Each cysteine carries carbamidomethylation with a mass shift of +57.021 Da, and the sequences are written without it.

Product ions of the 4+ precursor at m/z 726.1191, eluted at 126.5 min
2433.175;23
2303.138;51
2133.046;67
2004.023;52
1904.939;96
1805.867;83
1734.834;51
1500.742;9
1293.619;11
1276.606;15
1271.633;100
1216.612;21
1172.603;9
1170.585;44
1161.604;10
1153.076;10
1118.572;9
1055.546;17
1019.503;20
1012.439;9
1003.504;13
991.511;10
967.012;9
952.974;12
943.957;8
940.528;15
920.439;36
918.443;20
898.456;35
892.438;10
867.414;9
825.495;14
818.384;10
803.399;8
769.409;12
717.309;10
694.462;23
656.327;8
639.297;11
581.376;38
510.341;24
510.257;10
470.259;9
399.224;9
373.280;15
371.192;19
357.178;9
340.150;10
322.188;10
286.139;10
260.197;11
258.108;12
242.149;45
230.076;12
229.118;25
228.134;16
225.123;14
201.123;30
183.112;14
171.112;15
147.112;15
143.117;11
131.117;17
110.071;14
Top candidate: IQEVEGLEVVAVNDLTDDDMLAHLLK plus a sodium ion in place of a proton (+21.982 Da), site not determined
Match confidence: good
Precursor neutral mass: 2900.447 Da
Peak identities: 110.071: immonium H | 143.117: int GL-CO | 147.112: y1 | 171.112: int GL | 201.123: int EV-CO | 225.123: b2-NH3 | 229.118: int EV | 242.149: b2 | 258.108: int QE | 260.197: y2 | 286.139: int VEG | 322.188: int LAH | 357.178: int QEV | 371.192: b3 | 373.280: y3 | 399.224: int VEGL | 470.259: b4 | 510.341: y4 | 581.376: y5 | 639.297: b6-NH3 | 656.327: b6 | 694.462: y6 | 769.409: b7 | 818.384: y14++ | 825.495: y7 | 898.456: b8 | 940.528: y8 | 943.957: y17-H2O++ | 952.974: y17++ | 1055.546: y9 | 1170.585: y10 | 1216.612: y22++ | 1271.633: y11 | 1500.742: b14-NH3 | 1734.834: y15 | 1805.867: y16 | 1904.939: y17 | 2004.023: y18 | 2133.046: y19 | 2303.138: y21

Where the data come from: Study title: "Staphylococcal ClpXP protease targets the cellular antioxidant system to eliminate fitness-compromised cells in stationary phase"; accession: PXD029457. The biological source of the sample is Staphylococcus aureus. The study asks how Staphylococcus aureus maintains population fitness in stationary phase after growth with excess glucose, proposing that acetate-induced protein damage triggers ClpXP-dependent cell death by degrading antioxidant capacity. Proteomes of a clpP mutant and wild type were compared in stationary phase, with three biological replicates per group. The protein sample was treated with trypsin for digestion. MS instrument: Orbitrap Fusion Lumos.